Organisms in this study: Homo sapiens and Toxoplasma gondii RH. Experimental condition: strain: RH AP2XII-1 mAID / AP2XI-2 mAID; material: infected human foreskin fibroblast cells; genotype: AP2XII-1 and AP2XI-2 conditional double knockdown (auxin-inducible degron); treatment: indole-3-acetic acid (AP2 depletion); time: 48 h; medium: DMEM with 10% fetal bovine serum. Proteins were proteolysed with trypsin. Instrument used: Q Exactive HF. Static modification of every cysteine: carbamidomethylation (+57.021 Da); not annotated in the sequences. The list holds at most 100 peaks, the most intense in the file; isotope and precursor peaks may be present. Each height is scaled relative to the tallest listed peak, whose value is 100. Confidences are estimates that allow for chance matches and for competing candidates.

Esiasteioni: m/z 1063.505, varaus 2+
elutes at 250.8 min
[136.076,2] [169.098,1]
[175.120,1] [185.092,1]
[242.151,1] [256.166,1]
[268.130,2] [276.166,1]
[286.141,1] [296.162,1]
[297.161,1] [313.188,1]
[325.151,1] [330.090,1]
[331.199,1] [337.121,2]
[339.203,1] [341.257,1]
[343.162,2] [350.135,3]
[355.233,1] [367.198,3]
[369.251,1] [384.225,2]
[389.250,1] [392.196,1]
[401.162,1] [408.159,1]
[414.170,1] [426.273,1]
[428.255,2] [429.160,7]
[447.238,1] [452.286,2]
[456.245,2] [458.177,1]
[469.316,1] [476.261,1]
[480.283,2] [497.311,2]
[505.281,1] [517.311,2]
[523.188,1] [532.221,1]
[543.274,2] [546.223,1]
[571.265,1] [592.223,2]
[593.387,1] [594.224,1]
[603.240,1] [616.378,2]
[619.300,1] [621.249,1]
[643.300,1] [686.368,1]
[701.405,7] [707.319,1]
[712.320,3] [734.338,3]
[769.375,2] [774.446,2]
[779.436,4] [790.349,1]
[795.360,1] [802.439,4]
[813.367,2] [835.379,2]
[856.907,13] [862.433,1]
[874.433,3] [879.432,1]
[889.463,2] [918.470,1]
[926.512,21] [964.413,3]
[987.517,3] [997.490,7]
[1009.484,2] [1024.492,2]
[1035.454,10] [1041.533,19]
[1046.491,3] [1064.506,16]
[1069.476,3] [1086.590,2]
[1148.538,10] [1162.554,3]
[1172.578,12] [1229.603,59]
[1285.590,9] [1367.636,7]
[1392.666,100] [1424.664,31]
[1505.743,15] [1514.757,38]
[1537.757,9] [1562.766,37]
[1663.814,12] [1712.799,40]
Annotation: 136.076 immonium Y | 175.120 y1 | 185.092 internal-PS | 242.151 internal-QL | 268.130 internal-PST-H2O | 276.166 y2 | 286.141 internal-PST | 343.162 internal-PSTG | 389.250 y3 | 456.245 internal-PSTGI | 517.311 y4 | 546.223 b5-H2O | 603.240 b6-H2O | 616.378 y5 | 621.249 b6 | 734.338 b7 | 779.436 y6 | 926.512 y7 | 1041.533 y8 | 1172.578 y9 | 1229.603 y10 | 1392.666 y11 | 1505.743 y12 | 1562.766 y13 | 1663.814 y14
Likeliest peptide: YDPSTGIYGMDFYVQLTR
Reliability: high
Chemical formula: C97H140N22O30S | Theoretical neutral mass: 2124.9826 Da | Share of listed intensity explained: 50% | Bond coverage: 14 of 17 | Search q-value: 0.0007 | Protein's organism: Toxoplasma gondii